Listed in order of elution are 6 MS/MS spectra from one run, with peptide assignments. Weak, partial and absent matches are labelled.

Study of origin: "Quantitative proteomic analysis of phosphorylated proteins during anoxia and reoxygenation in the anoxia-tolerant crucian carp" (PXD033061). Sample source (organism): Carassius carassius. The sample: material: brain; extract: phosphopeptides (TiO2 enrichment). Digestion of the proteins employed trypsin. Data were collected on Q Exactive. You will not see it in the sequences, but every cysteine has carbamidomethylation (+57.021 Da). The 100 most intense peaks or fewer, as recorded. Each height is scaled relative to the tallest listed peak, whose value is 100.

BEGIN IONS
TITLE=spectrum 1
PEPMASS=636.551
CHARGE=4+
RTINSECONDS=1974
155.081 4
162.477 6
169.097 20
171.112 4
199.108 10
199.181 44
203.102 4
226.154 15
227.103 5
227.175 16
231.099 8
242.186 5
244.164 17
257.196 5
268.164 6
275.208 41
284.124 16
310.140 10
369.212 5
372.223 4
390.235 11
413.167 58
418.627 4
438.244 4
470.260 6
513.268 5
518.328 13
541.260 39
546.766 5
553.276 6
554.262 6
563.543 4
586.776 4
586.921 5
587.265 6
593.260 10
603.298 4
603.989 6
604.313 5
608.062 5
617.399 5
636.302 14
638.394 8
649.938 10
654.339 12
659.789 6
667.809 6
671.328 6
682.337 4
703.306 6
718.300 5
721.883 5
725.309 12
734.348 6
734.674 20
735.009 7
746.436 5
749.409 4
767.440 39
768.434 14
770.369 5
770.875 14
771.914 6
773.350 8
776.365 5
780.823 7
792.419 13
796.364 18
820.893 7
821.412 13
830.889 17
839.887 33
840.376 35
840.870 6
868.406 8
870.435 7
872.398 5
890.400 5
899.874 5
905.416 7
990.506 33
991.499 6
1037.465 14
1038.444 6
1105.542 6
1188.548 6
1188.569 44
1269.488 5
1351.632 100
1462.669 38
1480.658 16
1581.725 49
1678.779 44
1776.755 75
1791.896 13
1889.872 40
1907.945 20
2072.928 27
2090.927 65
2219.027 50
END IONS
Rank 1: LLKPGEEPTEYT[Phospho]DDEEVKDKK - 0.98
Residues whose order the peaks leave open: K3-E6, P8-E10, Y11-T12
Explained peaks: 155.08 int PG; 171.11 int PT-CO; 199.11 int PT; 199.18 a_2; 203.10 int TE-CO; 226.15 int KP; 227.10 int EP; 227.18 b_2; 231.10 int TE; 242.19 int LK; 257.20 y_2-H2O; 275.21 y_2; 284.12 int PGE; 372.22 y_3-H2O; 390.24 y_3; 413.17 int PGEE; 438.24 y_7 2+; 518.33 y_4; 553.28 y_9 2+; 617.40 y_5; 638.39 b_6; 725.31 y_11 2+; 746.44 y_6; 749.41 b_7-H2O; 767.44 b_7; 780.82 y_12-H2O 2+; 839.89 y_14-H3PO4 2+; 990.51 y_8; 1105.54 y_9; 1188.57 y_10-H3PO4; 1351.63 y_11-H3PO4; 1480.66 y_12-H3PO4; 1581.73 y_13-H3PO4; 1678.78 y_14-H3PO4; 1776.76 y_14; 2090.93 y_18-H3PO4; 2219.03 y_19-H3PO4

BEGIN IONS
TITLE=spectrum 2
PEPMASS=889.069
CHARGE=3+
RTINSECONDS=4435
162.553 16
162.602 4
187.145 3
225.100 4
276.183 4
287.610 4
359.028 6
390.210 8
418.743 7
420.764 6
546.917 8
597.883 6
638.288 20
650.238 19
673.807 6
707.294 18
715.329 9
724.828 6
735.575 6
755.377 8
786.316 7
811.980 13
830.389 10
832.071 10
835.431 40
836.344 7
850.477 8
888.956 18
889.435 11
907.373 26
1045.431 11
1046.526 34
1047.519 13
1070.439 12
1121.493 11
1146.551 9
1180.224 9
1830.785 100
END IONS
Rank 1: KYSDVEIPPSATGYSYAEDSDSGAR - 0.90
Residues whose order the peaks leave open: K1-I7, P8-S15, D19-D21, S22-R25
Explained peaks: 390.21 y_4; 707.29 y_7; 835.43 b_7; 836.34 y_8; 907.37 y_9; 1070.44 y_10; 1830.79 y_18

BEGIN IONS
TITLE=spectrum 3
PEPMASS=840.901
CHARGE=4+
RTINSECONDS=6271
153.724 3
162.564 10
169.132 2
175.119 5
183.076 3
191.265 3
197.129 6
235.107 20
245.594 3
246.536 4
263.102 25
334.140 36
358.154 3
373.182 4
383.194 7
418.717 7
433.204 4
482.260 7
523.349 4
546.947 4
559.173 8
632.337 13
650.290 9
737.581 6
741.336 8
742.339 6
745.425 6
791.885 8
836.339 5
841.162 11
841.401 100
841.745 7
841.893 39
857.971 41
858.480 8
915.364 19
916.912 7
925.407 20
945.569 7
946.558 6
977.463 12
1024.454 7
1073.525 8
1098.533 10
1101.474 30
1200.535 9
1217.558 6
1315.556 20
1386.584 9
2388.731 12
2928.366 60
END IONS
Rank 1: DFAVLEDHCLAHNLQEQEIESHLASNVNK - 0.90
Residues whose order the peaks leave open: D1-F2, L5-L10, A11-I19, E20-H22, A24-K29
Explained peaks: 235.11 a_2; 263.10 b_2; 334.14 b_3; 433.20 b_4; 632.34 y_6; 745.43 y_7; 1098.53 y_10; 1200.54 b_10; 2928.37 y_25

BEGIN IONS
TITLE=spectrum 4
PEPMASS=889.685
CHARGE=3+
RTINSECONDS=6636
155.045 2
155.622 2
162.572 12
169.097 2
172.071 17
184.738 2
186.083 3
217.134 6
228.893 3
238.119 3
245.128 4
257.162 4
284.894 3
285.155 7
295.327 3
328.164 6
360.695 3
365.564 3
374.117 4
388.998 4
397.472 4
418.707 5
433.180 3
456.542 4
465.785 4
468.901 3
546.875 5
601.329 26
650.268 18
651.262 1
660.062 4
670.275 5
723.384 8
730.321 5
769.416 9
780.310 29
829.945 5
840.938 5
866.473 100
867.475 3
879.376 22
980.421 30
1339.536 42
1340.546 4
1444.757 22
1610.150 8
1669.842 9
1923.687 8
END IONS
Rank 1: GNLPS[Phospho]PALESSDSS[Phospho]NATVEDEEMK - 0.25 or GNLPS[Phospho]PALESSDS[Phospho]SNATVEDEEMK - 0.20 or GNLPS[Phospho]PALES[Phospho]SDSSNATVEDEEMK - 0.15 or GNLPS[Phospho]PALESS[Phospho]DSSNATVEDEEMK - 0.15
Same sequence; the site is what is uncertain.
Explained peaks under the best match: 155.05 b_2-NH3; 172.07 b_2; 257.16 a_3; 285.16 b_3; 374.12 int EDE; 651.26 y_5; 780.31 y_6; 879.38 y_7; 980.42 y_8

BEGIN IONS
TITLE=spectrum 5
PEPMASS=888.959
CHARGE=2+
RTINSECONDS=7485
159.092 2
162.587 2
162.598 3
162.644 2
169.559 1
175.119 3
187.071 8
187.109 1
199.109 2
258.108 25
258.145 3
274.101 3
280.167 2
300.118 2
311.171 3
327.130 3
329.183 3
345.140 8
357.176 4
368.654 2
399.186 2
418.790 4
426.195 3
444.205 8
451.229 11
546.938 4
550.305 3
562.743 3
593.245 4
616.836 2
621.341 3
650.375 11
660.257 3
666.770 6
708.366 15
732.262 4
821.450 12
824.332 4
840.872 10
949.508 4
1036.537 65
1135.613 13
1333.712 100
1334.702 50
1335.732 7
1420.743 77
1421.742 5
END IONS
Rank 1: ADAVSPTVSQLSAVFER - 0.99
Residues whose order the peaks leave open: A1-D2, P6-T7, F15-E16
Explained peaks: 175.12 y_1; 187.07 b_2; 187.11 int VS; 199.11 int PT; 258.11 b_3; 258.15 int AVS; 329.18 a_4; 357.18 b_4; 426.20 b_5-H2O; 444.21 b_5; 451.23 y_3; 550.31 y_4; 621.34 y_5; 708.37 y_6; 821.45 y_7; 949.51 y_8; 1036.54 y_9; 1135.61 y_10; 1333.71 y_12; 1420.74 y_13; 1421.74 y_13 13C

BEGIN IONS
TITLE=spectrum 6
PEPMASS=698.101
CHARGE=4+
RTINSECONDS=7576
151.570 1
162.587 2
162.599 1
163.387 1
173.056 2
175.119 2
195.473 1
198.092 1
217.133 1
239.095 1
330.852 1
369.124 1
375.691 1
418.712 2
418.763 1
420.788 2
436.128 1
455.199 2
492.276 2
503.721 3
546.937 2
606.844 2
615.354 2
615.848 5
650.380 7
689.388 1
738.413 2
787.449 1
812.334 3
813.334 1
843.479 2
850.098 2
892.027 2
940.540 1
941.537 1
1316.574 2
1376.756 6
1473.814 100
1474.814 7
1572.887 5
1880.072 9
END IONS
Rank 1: DGASGAHFS[Phospho]PPLVPFQSSSLRPSVLR - 0.60 or DGAS[Phospho]GAHFSPPLVPFQSSSLRPSVLR - 0.25
Same sequence; the site is what is uncertain.
Explained peaks under the best match: 173.06 b_2; 175.12 y_1; 455.20 b_10-H3PO4 2+; 503.72 b_11-H3PO4 2+; 606.84 y_11-NH3 2+; 615.35 y_11 2+; 812.33 b_9-H3PO4; 813.33 b_9-H3PO4 13C; 843.48 y_15 2+; 892.03 y_16 2+; 940.54 y_17 2+; 1316.57 b_13; 1376.76 y_12; 1473.81 y_13; 1474.81 y_13 13C; 1572.89 y_14; 1880.07 y_17